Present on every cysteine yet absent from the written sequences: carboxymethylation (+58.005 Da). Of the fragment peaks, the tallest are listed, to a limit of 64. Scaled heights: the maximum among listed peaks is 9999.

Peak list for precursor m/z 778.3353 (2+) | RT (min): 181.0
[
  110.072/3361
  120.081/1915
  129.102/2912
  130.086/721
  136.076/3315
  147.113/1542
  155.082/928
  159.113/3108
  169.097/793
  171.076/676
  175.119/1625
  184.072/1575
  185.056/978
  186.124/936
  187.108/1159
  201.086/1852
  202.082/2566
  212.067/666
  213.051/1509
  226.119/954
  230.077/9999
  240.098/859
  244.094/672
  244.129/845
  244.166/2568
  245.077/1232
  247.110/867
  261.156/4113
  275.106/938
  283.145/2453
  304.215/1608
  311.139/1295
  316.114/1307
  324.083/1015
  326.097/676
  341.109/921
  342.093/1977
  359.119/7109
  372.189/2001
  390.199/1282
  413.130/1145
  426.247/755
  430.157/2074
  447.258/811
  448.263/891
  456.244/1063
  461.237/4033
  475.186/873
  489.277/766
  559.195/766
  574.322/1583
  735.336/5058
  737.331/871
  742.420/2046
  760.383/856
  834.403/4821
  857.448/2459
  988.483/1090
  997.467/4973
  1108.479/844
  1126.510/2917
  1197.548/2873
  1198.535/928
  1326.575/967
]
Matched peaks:
m/z 129.102: y1-H2O
m/z 130.086: y1-NH3
m/z 136.076: imm. Y
m/z 147.113: y1
m/z 201.086: internal EA
m/z 202.082: a2
m/z 212.067: b2-H2O
m/z 213.051: b2-NH3
m/z 230.077: b2
m/z 244.094: internal EN
m/z 244.129: y2-NH3
m/z 245.077: internal DE
m/z 247.110: internal CI-CO
m/z 261.156: y2
m/z 275.106: internal CI
m/z 316.114: internal DEA
m/z 341.109: b3-H2O
m/z 342.093: b3-NH3
m/z 359.119: b3
m/z 372.189: y3-H2O
m/z 390.199: y3
m/z 413.130: b4-NH3
m/z 430.157: b4
m/z 461.237: y4
m/z 475.186: internal CIAE
m/z 559.195: b5
m/z 574.322: y5
m/z 735.336: y6
m/z 834.403: y7
m/z 997.467: y8
m/z 1126.510: y9
m/z 1197.548: y10
Best match: NDEAEYVCIAENK (near certain)
Mods: only the fixed ones
Chemical formula: C64H98N16O27S
Explained intensity: 65%
Bond coverage: 11 of 12
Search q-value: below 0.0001

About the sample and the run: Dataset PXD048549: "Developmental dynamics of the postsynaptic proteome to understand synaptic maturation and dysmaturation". Species listed for the study: Callithrix jacchus and Mus musculus. Sample conditions: health: normal; time: adult; extract: postsynaptic density fraction. Protease for the digest: trypsin. Tandem mass spectra were obtained on Q Exactive HF-X by means of HCD fragmentation.